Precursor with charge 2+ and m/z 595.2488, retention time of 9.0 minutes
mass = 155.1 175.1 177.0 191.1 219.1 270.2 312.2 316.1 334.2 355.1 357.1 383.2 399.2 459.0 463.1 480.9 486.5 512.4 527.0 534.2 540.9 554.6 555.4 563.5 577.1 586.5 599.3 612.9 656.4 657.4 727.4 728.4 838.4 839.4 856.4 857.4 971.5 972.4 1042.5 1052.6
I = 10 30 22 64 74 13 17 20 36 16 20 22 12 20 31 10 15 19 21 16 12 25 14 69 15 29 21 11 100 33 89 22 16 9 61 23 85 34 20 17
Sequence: M(ox)ADEAGSEAHR (almost certain, 99%)
Modifications: oxidation on M1
Formula: C45H72N16O20S
Precursor mass error: +0.1 ppm
Bonds covered: 10 of 10
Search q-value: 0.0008
Assigned peaks: 175.1 y1, 312.2 y2, 383.2 y3, 512.4 y4, 599.3 y5, 656.4 y6, 727.4 y7, 856.4 y8, 971.5 y9, 486.5 y9^2+, 1042.5 y10, 219.1 b2, 334.2 b3, 463.1 b4, 534.2 b5, 838.4 y8-H2O, 316.1 b3-H2O, 191.1 a2, 586.5 precursor-H2O^2+, 657.4 y6 13C, 728.4 y7 13C, 857.4 y8 13C, 972.4 y9 13C

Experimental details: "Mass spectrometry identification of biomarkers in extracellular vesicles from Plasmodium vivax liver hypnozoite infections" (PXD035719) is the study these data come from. Plasma EVs isolated by size-exclusion chromatography, digested with PreOmics kit, analysed on EASY-nLC 1200 with Orbitrap Fusion Lumos, DDA, 90 min gradient. Cleavage enzyme: trypsin. Tandem mass spectra were obtained on Orbitrap Fusion Lumos by means of HCD fragmentation. Low-resolution MS/MS; allow 0.5 m/z on fragment masses.